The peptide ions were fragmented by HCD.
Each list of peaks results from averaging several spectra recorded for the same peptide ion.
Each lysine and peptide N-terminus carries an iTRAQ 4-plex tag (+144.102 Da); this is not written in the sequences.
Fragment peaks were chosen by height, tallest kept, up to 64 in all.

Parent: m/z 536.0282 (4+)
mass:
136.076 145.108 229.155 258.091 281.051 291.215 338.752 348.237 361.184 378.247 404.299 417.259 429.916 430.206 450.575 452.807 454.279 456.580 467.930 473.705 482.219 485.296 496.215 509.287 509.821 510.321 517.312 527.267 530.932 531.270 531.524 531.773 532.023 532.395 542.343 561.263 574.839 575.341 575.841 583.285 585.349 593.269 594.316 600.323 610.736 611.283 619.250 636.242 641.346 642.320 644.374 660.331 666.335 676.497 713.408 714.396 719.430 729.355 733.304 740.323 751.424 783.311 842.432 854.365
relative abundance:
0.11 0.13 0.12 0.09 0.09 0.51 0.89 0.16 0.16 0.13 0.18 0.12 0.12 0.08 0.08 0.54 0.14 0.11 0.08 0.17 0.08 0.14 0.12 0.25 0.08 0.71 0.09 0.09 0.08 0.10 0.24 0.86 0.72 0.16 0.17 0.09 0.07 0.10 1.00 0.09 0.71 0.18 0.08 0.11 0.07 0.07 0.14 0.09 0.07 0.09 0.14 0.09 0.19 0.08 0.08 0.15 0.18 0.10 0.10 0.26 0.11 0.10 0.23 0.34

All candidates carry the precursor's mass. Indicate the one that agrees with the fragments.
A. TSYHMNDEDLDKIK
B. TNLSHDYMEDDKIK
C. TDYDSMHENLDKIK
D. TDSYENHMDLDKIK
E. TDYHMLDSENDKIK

Candidate D: TDSYENHMDLDKIK. b and y ions matched: 9 for A, 5 for B, 10 for C, 18 for D and 8 for E.

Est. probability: 0.99
Fragment annotation:
m/z 291.215: y1
m/z 404.299: y2
m/z 676.497: y3
m/z 338.752: y3 2+
m/z 452.807: y5 2+
m/z 510.321: y6 2+
m/z 575.841: y7 2+
m/z 644.374: y8 2+
m/z 429.916: y8 3+
m/z 467.930: y9 3+
m/z 594.316: y12 3+
m/z 361.184: b2
m/z 611.283: b4
m/z 740.323: b5
m/z 854.365: b6
m/z 496.215: b7 2+
m/z 619.250: b9 2+
m/z 733.304: b11 2+
m/z 430.206: b3-H2O
m/z 593.269: b4-H2O
m/z 610.736: b9-NH3 2+
m/z 583.285: a4
m/z 531.524: parent-H2O 4+
m/z 531.773: parent-NH3 4+
m/z 136.076: immonium Y
m/z 145.108: whole tag
m/z 532.023: parent-NH3 4+ isotope